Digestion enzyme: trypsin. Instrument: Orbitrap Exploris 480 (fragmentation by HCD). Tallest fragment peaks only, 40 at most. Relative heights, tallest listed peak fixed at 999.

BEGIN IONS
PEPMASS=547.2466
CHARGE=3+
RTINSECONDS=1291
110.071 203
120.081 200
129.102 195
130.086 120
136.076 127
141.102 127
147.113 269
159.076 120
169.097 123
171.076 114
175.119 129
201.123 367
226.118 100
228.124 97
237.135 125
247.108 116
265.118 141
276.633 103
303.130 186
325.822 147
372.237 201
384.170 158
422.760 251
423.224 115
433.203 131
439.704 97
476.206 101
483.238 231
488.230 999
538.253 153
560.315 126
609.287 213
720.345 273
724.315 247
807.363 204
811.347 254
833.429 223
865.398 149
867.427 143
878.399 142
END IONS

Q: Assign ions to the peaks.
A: 147.113 (y1) | 811.347 (y7) | 724.315 (y6) | 483.238 (b4) | 609.287 (y5) | 110.071 (Imm-H) | 120.081 (Imm-F) | 129.102 (y1-H2O) | 384.170 (b3) | 538.253 (y4) | 237.135 (b2) | 130.086 (y1-NH3) | 423.224 (y3) | 276.633 (b5-H2O++) | 476.206 (y9-H2O++)

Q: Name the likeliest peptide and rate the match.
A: HVM(ox)VSTGTSDADFEK
Conf.: very high

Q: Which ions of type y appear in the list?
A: y1, y3, y4, y5, y6 and y7.

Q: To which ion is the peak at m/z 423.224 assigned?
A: m/z 423.224 = y3; the last 3 residues (FEK), charge 1+.

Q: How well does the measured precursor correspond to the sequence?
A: Calculated m/z 547.2471 implies an error of -1.0 ppm.